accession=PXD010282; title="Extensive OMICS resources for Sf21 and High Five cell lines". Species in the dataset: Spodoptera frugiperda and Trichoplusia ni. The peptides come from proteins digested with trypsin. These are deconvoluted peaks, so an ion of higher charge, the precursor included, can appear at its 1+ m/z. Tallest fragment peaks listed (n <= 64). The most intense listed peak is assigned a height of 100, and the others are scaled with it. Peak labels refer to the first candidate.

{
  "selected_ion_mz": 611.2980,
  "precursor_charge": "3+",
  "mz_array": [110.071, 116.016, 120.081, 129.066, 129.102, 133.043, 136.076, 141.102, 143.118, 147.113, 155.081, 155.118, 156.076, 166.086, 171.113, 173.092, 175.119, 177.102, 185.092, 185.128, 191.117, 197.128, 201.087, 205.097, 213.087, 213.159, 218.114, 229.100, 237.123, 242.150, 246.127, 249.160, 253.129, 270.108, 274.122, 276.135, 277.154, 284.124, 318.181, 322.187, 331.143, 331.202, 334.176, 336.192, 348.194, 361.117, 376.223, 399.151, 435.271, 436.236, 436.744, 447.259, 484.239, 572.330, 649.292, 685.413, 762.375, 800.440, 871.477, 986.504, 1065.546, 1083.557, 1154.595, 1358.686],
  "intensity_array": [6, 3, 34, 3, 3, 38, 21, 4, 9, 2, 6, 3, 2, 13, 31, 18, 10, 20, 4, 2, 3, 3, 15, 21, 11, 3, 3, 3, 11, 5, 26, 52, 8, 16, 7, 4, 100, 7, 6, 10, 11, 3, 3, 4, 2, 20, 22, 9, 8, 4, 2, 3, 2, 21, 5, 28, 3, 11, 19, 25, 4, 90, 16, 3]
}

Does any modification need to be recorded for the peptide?
Yes, the peptide has carbamidomethylation on C3.

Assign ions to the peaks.
y1: 175.119
y2: 322.187
y3: 435.271
y4: 572.330
y5: 685.413
y6: 800.440
y7: 871.477
y8: 986.504
y9: 1083.557
y10: 1154.595
y12: 1358.686
b2: 201.087
b3: 361.117
y9-H2O: 1065.546
a2: 173.092
internal GFA: 276.135
internal APD: 284.124
internal LGF: 318.181
internal C(+57.02)LG: 331.143
internal PDAD: 399.151
internal PDADLH: 649.292
imm H: 110.071
imm F: 120.081
imm C(cam): 133.043

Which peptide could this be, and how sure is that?
AEC(+57.02)LGFAPDADLHIFR (confidence 99%)

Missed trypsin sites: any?
It has none.

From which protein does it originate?
Membrane-bound transcription factor site-1 protease (LOC118262343, A0A9R0CU62, Spodoptera frugiperda), residues 254 to 269; number of other genes with the same peptide: 1.